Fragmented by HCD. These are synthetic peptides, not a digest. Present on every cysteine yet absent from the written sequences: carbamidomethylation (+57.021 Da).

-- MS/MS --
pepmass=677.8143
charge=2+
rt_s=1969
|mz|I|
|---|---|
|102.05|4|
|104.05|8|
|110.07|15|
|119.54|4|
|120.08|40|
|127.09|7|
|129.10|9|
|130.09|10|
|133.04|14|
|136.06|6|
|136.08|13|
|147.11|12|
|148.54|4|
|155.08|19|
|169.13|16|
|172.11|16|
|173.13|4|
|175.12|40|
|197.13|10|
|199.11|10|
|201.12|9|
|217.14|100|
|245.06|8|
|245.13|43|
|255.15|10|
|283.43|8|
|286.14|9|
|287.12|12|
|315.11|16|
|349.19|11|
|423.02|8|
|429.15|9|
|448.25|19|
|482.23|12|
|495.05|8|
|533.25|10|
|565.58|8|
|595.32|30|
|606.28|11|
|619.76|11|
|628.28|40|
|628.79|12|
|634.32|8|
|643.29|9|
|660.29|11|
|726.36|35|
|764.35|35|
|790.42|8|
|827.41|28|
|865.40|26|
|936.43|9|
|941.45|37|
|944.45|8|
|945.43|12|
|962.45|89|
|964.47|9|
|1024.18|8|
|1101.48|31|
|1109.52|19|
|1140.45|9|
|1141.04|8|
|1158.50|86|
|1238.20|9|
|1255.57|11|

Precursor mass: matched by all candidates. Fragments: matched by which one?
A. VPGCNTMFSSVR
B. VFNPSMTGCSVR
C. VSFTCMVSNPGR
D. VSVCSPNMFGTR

Choose A, VPGCNTMFSSVR.

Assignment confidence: confident
Peak identities: [(175.12, "y_1 +R"), (448.25, "y_4 +SSV"), (595.32, "y_5 +F"), (726.36, "y_6 +M"), (827.41, "y_7 +T"), (941.45, "y_8 +N"), (1101.48, "y_9 +C"), (1158.50, "y_10 +G"), (1255.57, "y_11 +P"), (628.28, "y_11++"), (197.13, "b_2 +VP"), (619.76, "y_11-NH3++"), (169.13, "a_2"), (315.11, "int PGC"), (429.15, "int PGCN"), (104.05, "M immonium"), (120.08, "F immonium"), (133.04, "C(cam) immonium")]